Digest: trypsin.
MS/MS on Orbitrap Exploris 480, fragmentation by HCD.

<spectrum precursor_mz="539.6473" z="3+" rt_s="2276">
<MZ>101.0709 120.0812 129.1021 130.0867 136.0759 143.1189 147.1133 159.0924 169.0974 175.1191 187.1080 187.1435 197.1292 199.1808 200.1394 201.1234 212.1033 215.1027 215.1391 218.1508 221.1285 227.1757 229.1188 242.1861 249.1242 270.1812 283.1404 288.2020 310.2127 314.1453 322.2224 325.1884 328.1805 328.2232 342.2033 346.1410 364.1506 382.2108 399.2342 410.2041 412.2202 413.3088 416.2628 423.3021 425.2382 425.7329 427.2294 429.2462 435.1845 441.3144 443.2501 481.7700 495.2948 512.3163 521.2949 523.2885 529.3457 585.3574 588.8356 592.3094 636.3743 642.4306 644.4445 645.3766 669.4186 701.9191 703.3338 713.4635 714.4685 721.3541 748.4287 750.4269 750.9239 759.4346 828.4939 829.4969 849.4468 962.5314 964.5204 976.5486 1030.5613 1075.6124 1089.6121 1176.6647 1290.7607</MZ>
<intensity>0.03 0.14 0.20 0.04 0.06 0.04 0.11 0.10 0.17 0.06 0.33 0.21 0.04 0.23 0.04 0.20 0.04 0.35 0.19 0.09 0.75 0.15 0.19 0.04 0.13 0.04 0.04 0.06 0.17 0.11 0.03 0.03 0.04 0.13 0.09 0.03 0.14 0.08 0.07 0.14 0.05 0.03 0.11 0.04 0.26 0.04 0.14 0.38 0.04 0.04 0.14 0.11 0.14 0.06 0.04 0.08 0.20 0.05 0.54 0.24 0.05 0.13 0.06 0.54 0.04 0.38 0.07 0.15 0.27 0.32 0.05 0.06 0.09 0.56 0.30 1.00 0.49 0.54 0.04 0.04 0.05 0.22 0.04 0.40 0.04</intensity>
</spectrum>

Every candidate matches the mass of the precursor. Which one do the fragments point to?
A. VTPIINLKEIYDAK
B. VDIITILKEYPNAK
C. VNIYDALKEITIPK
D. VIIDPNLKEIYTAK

(B)
Number of matched b and y ions: 4 for A, 15 for B, 2 for C and 5 for D.

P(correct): 99%
Ions assigned:
mz,ion
147.1133,y(1)
218.1508,y(2)
429.2462,y(4)
592.3094,y(5)
721.3541,y(6)
849.4468,y(7)
962.5314,y(8)
481.7700,y(8)++
1075.6124,y(9)
1176.6647,y(10)
588.8356,y(10)++
645.3766,y(11)++
701.9191,y(12)++
759.4346,y(13)++
215.1027,b(2)
129.1021,y(1)-H2O
130.0867,y(1)-NH3
200.1394,y(2)-H2O
201.1234,y(2)-NH3
412.2202,y(4)-NH3
636.3743,y(11)-H2O++
750.4269,y(13)-H2O++
750.9239,y(13)-NH3++
187.1080,a(2)
187.1435,int IT-CO
197.1292,int IT-H2O
199.1808,int II-CO
212.1033,int PN
215.1391,int IT
227.1757,int II
229.1188,int DI
242.1861,int LK
283.1404,int PNA
310.2127,int IIT-H2O
328.2232,int IIT
342.2033,int DII
443.2501,int DIIT
136.0759,Y immonium